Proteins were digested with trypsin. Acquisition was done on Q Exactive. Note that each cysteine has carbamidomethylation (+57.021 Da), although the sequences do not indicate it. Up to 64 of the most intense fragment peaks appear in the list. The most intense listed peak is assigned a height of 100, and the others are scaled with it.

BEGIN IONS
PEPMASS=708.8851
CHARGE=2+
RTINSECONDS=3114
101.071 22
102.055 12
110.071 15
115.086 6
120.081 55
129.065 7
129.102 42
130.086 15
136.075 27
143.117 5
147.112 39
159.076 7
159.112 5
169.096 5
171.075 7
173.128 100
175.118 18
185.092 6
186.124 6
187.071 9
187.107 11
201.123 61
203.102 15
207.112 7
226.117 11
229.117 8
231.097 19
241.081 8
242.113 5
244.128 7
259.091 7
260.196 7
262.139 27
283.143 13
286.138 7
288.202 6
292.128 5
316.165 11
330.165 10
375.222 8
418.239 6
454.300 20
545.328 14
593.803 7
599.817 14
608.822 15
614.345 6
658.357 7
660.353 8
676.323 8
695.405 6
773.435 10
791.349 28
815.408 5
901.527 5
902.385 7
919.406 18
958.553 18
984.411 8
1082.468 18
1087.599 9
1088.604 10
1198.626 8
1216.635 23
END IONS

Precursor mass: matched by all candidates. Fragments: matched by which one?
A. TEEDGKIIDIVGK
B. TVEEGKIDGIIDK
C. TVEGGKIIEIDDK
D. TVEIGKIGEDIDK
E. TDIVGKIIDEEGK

B = TVEEGKIDGIIDK.

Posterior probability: 0.99
Matched peaks:
- E immonium, 102.06
- y1-H2O, 129.10
- y1-NH3, 130.09
- y1, 147.11
- internal-EG-CO, 159.08
- a2, 173.13
- internal-GK, 186.12
- internal-EG, 187.07
- b2, 201.12
- internal-VE, 229.12
- internal-EE-CO, 231.10
- internal-EE-H2O, 241.08
- y2-H2O, 244.13
- internal-EE, 259.09
- y2, 262.14
- internal-IDG, 286.14
- b3, 330.17
- y3, 375.22
- y5, 545.33
- y11-H2O^2+, 599.82
- y11^2+, 608.82
- y12^2+, 658.36
- y6, 660.35
- y7, 773.44
- y8, 901.53
- y9, 958.55
- y10, 1087.60
- y10 isotope, 1088.60
- y11-H2O, 1198.63
- y11, 1216.64